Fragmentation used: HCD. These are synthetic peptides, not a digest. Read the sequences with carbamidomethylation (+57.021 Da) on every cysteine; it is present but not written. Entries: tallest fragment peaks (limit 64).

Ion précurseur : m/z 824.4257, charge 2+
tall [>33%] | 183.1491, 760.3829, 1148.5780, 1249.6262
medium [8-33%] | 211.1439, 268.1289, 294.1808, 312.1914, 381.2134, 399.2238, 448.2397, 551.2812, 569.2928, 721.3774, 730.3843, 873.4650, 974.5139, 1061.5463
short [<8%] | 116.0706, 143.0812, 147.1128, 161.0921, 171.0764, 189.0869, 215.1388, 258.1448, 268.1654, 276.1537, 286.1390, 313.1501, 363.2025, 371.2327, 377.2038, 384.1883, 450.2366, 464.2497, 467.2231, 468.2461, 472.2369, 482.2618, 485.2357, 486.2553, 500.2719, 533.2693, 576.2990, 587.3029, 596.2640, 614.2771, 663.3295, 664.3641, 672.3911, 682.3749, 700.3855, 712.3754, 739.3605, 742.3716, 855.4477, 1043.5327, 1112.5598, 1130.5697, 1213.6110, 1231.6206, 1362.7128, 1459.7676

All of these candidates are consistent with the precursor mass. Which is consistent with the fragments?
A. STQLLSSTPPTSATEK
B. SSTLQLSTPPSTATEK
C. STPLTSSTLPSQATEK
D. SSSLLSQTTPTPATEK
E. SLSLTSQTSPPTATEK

Which one? C, STPLTSSTLPSQATEK. Matches among the b and y ions: 7 for A, 4 for B, 20 for C, 4 for D and 4 for E.

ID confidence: confident
Peak labels:
y1	147.1128
y2	276.1537
y3	377.2038
y4	448.2397
y5	576.2990
y6	663.3295
y7	760.3829
y8	873.4650
y9	974.5139
y10	1061.5463
y11	1148.5780
y12	1249.6262
y13	1362.7128
y14	1459.7676
y14++	730.3843
b2	189.0869
b3	286.1390
b4	399.2238
b5	500.2719
b6	587.3029
y7-H2O	742.3716
y10-H2O	1043.5327
y11-H2O	1130.5697
y12-H2O	1231.6206
y14-H2O++	721.3774
b2-H2O	171.0764
b3-H2O	268.1289
b4-H2O	381.2134
b5-H2O	482.2618
b6-H2O	569.2928
a2	161.0921
a3	258.1448
int PL-CO	183.1491
int PL	211.1439
int LT	215.1388
int TPL-H2O	294.1808
int TPL	312.1914
int PSQ	313.1501
int PSQA	384.1883
int PSQAT	485.2357
int PLTSS	486.2553
int PSQATE	614.2771